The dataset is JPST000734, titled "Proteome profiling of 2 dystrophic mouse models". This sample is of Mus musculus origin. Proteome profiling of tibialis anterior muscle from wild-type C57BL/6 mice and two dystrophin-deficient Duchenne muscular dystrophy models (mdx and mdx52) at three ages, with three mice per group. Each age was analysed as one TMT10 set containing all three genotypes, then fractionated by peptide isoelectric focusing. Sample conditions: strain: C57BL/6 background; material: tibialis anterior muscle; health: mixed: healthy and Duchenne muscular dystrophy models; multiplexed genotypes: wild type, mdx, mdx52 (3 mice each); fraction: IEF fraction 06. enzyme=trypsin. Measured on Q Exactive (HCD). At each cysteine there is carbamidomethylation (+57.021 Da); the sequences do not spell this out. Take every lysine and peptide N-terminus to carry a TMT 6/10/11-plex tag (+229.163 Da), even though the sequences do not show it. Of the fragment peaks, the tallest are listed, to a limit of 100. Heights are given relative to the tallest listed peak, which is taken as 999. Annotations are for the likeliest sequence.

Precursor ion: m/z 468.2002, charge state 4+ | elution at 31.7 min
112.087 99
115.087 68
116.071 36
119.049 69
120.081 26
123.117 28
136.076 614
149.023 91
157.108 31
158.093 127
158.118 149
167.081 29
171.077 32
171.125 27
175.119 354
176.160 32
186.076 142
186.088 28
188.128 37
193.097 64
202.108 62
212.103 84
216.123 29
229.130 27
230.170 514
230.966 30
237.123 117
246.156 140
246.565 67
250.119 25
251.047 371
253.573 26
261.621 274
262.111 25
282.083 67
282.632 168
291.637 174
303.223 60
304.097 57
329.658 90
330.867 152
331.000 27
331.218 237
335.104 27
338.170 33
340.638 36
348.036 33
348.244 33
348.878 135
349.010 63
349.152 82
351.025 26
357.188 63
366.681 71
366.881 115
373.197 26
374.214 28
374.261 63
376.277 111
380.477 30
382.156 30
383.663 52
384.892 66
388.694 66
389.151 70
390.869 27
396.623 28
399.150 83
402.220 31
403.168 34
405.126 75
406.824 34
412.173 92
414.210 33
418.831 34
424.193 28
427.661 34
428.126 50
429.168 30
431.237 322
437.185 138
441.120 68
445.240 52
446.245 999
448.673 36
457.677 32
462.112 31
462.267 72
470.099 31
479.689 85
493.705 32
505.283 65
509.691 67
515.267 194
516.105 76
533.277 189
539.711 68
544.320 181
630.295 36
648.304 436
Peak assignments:
y1	175.119
y2	246.156
y3	374.214
y4	431.237
y4++	216.123
y5	544.320
y6++	349.152
y7++	429.168
y8++	479.689
b1	331.218
b2	446.245
b3	533.277
b4	648.304
y1-H2O	157.108
y1-NH3	158.093
y2-NH3	229.130
y3-NH3	357.188
y4-NH3	414.210
y6-NH3++	340.638
b3-H2O	515.267
b4-H2O	630.295
a1	303.223
a3	505.283
internal GQ	186.088
R-NH3 immonium	112.087
Y immonium	136.076
intact tag	230.170
Sequences that fit:
* TDSDTYTCDIGQAR + a calcium ion in place of two protons (+37.947 Da) (site open), probability 90%
Protein: Obscurin (Obscn, A2AAJ9)
Taxon: Mus musculus